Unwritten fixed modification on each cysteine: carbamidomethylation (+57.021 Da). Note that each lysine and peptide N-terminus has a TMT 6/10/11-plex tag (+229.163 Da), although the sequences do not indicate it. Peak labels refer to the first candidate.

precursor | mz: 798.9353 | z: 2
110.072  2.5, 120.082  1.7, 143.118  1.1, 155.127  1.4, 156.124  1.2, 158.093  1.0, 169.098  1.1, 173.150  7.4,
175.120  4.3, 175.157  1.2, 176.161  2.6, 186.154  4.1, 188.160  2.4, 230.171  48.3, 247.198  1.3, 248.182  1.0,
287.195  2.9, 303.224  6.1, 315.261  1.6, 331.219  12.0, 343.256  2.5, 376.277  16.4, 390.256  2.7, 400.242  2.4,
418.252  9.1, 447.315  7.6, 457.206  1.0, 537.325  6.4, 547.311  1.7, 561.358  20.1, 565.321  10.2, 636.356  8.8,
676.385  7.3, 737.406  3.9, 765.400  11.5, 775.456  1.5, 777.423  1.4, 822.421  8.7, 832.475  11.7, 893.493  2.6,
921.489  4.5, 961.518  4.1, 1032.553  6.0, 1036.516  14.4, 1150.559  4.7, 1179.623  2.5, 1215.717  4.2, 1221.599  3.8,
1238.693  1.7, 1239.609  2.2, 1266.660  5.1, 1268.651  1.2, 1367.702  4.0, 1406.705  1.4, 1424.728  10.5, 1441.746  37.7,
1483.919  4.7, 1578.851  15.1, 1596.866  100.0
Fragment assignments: y1 +K = 376.277, y2 +A = 447.315, y3 +N = 561.358, y4 +D = 676.385, y5 +V = 775.456, y6 +G = 832.475, y7 +E = 961.518, y8 +A = 1032.553, y9 +F = 1179.623, y10 +S = 1266.660, b1 +T = 331.219, b2 +S = 418.252, b3 +F = 565.321, b4 +A = 636.356, b5 +E = 765.400, b6 +G = 822.421, b7 +V = 921.489, b8 +D = 1036.516, b9 +N = 1150.559, b10 +A = 1221.599, b2-H2O = 400.242, b3-H2O = 547.311, a1 = 303.224, a2 = 390.256, a3 = 537.325, a5 = 737.406, a7 = 893.493, precursor = 1596.866, imm F = 120.082, tag ion = 230.171
Top candidate: TSFAEGVDNAK
Estimated confidence: confident, 99%
Chemical formula: C64[13C]8H115N15[15N]2O23 | Mass error: -0.0 ppm | Matched intensity: 74% | Bond coverage: 10 of 10 | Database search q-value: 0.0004 | Neutral mass: 1595.856 Da | Order taken from the database: none

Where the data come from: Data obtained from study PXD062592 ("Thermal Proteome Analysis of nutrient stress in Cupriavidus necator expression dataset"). Derived from Cupriavidus necator H16. The study examines how Cupriavidus necator H16 responds to nitrogen limitation, which induces PHA bioplastic production. Cells were grown 48 h in minimal gluconate medium with full or limited ammonium. They were compared by expression proteomics and by TMT-labelled thermal proteome profiling of intact cells across a heat gradient. The proteins had been digested by trypsin. Spectra were acquired on Q Exactive. Fragments with a clear isotope pattern were recalculated as singly charged ions.